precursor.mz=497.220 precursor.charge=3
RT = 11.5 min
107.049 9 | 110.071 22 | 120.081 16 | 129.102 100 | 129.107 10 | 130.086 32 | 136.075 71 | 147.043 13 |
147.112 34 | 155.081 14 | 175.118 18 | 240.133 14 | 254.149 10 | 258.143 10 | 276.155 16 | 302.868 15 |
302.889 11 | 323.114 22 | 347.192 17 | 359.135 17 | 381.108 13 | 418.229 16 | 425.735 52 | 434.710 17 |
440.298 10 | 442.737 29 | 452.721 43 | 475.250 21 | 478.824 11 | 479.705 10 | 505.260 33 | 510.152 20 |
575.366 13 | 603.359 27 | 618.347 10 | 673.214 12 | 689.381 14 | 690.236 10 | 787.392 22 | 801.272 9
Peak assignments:
147.112 y1 +K
276.155 y2 +E
347.192 y3 +A
418.229 y4 +A
505.260 y5 +S
618.347 y6 +L
689.381 y7 +A
510.152 b4
673.214 b5 +Y
801.272 b6 +Q
129.102 y1-H2O
130.086 y1-NH3
258.143 y2-H2O
136.075 Imm-Y
Call: AKQEYQALSAAEK, carrying an iron(III) ion in place of three protons (+52.911 Da) at an undetermined site
Confidence: 0.90
Next best: none close

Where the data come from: The material is from Mus musculus. The sample: genotype: wild type; treatment: anti-MCCA antibody pull-down. Digestion enzyme: trypsin. The mass spectrometer used was Q Exactive, with HCD as the fragmentation method.